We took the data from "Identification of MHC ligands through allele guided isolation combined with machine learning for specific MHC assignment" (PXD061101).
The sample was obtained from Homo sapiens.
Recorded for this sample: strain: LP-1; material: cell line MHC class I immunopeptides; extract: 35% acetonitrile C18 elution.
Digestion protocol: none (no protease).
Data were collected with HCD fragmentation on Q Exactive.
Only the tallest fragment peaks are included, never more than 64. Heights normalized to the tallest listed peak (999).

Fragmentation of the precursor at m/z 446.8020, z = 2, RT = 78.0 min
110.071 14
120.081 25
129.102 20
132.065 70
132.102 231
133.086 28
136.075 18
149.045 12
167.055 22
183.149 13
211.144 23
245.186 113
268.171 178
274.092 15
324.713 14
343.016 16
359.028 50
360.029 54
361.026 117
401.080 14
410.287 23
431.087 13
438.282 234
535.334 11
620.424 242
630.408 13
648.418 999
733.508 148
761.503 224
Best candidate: PLRAPLLL, 45%; or RPALPLIL, 35%; or PRLAPLLI, 5%
The fragments do not clearly separate these candidates.
Precursor neutral mass: 891.589 Da
Assignments for the first candidate: 132.102 = y1+, 245.186 = y2+, 211.144 = b2+, 438.282 = b4+, 535.334 = b5+, 268.171 = b5++, 648.418 = b6+, 324.713 = b6++, 761.503 = b7+, 630.408 = b6-H2O+, 183.149 = a2+, 410.287 = a4+, 620.424 = a6+, 733.508 = a7+